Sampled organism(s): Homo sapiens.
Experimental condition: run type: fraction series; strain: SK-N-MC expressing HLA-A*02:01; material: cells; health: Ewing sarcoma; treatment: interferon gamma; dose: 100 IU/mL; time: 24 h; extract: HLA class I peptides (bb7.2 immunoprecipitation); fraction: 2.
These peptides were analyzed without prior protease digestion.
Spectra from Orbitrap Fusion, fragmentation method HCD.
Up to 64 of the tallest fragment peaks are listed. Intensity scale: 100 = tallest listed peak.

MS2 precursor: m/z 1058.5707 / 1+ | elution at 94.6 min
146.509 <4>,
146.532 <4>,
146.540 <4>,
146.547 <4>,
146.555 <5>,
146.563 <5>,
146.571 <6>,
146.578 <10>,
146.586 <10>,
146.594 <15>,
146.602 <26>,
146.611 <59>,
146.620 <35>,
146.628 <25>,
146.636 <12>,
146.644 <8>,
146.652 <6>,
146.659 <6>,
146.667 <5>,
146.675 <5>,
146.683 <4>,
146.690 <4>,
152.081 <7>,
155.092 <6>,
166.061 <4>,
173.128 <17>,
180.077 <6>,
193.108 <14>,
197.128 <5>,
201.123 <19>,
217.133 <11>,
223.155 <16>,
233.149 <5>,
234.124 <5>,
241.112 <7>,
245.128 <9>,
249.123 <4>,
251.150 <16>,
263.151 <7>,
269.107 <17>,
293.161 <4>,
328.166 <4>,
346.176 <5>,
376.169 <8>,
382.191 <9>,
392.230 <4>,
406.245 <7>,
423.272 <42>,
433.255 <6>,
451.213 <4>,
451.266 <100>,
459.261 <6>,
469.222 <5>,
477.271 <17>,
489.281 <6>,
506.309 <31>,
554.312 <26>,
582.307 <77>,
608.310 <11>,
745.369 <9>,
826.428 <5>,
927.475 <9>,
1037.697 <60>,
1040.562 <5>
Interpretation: SLLHMPFTI (secure)
Mods: none | Calculated monoisotopic mass: 1057.5630 Da | Precursor error: +0.4 ppm | Share of listed intensity explained: 43% | Cleavages seen: 6 of 8 | Taxon: Homo sapiens
Fragment matches: b4 (451.266); b5 (582.307); a4 (423.272); a5 (554.312); b2 (201.123); a2 (173.128); y4 (477.271); y5 (608.310); internal-LHM (382.191); y6 (745.369); b8 (927.475); internal-MPF (376.169); b4-H2O (433.255); y4-H2O (459.261); y2 (233.149); internal-PFT (346.176); prec-H2O (1040.562); b7 (826.428); internal-PFT-H2O (328.166)